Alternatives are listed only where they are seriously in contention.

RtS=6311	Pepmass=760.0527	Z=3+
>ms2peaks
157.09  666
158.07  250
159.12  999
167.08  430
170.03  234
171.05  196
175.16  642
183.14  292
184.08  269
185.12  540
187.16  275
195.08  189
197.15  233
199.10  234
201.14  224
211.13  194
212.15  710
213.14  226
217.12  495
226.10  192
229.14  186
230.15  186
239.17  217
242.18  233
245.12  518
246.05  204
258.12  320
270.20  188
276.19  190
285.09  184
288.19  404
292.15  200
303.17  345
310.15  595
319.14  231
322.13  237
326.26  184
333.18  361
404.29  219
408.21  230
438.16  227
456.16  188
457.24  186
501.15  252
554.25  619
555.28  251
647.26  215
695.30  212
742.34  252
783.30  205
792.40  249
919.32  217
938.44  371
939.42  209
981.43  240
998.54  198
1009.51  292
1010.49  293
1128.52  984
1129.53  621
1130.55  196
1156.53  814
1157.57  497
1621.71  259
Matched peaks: 310.15 -> y2; 457.24 -> y3; 229.14 -> y3²⁺; 554.25 -> y4; 185.12 -> b2; 242.18 -> b3; 270.20 -> b6²⁺; 695.30 -> b7; 938.44 -> b10; 1009.51 -> b11; 1156.53 -> b12; 647.26 -> b13²⁺; 292.15 -> y2-H2O; 783.30 -> y14-H2O²⁺; 167.08 -> b2-H2O; 408.21 -> b5-H2O; 157.09 -> a2; 792.40 -> y14²⁺ or b9-NH3; 1010.49 -> y18-NH3²⁺ or y18-H2O²⁺; 555.28 -> y4 isotope; 939.42 -> b10 isotope; 1157.57 -> b12 isotope
Best candidate: ALGSPIRGGEAFHTGC(cam)IPFYK, secure
Chemical formula: C104H156N28O28S | Mass error: -0.1 ppm | Explained intensity: 37% | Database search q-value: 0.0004 | Species: Escherichia coli | Residues the ladder does not order: A1-L2, S4-I6, G8-E10, T14-I17, Y20-K21

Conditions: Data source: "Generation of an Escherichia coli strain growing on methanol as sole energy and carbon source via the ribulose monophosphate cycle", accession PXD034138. Species sampled: Escherichia coli. Conditions of this sample: material: cells. Protease used: trypsin. Spectra from Orbitrap Fusion Lumos. Fragment tolerance: 0.5 m/z.